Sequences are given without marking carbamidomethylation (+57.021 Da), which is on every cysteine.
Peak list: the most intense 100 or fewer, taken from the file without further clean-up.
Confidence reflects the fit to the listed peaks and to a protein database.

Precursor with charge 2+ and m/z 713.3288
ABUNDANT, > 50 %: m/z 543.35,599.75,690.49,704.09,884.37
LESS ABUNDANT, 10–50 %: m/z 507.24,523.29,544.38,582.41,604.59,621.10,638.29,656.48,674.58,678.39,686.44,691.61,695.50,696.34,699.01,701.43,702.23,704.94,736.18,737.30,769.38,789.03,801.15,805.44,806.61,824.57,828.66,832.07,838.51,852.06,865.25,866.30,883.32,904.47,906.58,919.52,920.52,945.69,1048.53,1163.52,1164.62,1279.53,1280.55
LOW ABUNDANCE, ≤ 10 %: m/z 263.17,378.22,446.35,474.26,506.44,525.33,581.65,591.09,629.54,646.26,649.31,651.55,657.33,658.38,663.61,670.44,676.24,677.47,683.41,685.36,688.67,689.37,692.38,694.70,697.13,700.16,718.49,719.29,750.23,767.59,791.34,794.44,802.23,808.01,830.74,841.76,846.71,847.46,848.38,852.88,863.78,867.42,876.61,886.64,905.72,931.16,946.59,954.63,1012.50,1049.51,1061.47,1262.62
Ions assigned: b2 at 263.17 | b3 at 378.22 | y4 at 446.35 | b4 at 507.24 | y5-H2O at 525.33 | y5 at 543.35 | y5 isotope at 544.38 | y10 2+ at 582.41 | b5 at 621.10 | y6 at 690.49 | y6 isotope at 691.61 | p-H2O 2+ at 704.09 | b6 at 736.18 | b6 isotope at 737.30 | y7 at 805.44 | y7 isotope at 806.61 | b7-H2O at 865.25 | b7-NH3 at 866.30 | b7-NH3 isotope at 867.42 | b7 at 883.32 | y8 at 919.52 | y8 isotope at 920.52 | y9 at 1048.53 | y10 at 1163.52 | y10 isotope at 1164.62 | b11 at 1279.53 | b11 isotope at 1280.55
Matches:
1. FDDENDFPSLVK, 0.99
Chemical formula: C64H92N14O23; Error: -2.1 ppm; Matched intensity: 41%; Backbone bonds with an ion: 8 of 11; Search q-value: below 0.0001; Organism: Magallana gigas; Neutral mass: 1424.643 Da; Residues the ladder does not order: F1-D2, S9-V11

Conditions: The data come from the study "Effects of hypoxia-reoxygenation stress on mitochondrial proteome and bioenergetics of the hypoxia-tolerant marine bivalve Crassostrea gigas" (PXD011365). The analysed material came from Magallana gigas. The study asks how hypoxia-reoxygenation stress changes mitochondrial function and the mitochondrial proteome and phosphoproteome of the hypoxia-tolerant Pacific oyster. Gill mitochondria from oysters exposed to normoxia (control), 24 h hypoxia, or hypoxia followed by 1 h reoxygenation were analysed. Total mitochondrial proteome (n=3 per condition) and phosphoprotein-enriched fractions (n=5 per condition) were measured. Proteolytic enzyme: trypsin. Fragment masses are of low resolution, good to about 0.5 m/z.